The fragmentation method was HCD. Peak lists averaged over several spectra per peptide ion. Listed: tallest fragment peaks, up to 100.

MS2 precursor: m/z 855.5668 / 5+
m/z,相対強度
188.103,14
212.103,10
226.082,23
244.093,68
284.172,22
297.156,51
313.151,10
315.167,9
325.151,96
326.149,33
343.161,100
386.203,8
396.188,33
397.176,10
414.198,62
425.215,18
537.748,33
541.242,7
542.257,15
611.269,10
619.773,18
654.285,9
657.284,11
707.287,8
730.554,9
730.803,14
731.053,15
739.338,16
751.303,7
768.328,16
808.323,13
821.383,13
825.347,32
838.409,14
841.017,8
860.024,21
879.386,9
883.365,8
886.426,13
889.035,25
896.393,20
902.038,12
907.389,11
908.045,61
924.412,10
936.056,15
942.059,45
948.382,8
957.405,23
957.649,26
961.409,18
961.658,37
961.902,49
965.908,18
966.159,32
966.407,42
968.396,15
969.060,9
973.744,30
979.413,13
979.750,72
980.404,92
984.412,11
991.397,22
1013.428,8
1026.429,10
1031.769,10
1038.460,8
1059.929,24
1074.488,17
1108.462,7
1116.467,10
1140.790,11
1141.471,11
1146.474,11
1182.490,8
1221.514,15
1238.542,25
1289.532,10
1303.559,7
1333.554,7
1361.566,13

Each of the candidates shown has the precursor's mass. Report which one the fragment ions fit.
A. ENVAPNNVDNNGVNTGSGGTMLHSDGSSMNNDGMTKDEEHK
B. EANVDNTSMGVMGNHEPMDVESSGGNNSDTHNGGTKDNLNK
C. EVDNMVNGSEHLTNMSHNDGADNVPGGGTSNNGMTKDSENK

Candidate A: ENVAPNNVDNNGVNTGSGGTMLHSDGSSMNNDGMTKDEEHK. Compare the matched b and y ions: 24 for A, 2 for B and 2 for C.

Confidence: 99%
Interpreted peaks:
* 212.103 = internal PN
* 226.082 = b2-H2O+
* 244.093 = b2+
* 284.172 = y2+
* 315.167 = a3+
* 325.151 = b3-H2O+
* 326.149 = internal PNN
* 343.161 = b3+
* 386.203 = a4+
* 396.188 = b4-H2O+
* 397.176 = y10+++
* 414.198 = b4+
* 425.215 = internal PNNV
* 537.748 = y9++
* 542.257 = y4+
* 654.285 = internal PNNVDN
* 657.284 = y5+
* 739.338 = b7+
* 821.383 = b8-NH3+
* 838.409 = b8+
* 841.017 = y23+++
* 860.024 = y24+++
* 886.426 = y7+
* 889.035 = y25+++
* 908.045 = y26+++
* 991.397 = y18++
* 1031.769 = y30+++
* 1059.929 = y19++
* 1074.488 = y9+
* 1116.467 = y20++
* 1221.514 = b12-NH3+
* 1238.542 = b12+
* 1289.532 = y24++
* 1303.559 = y11+
* 1361.566 = y26++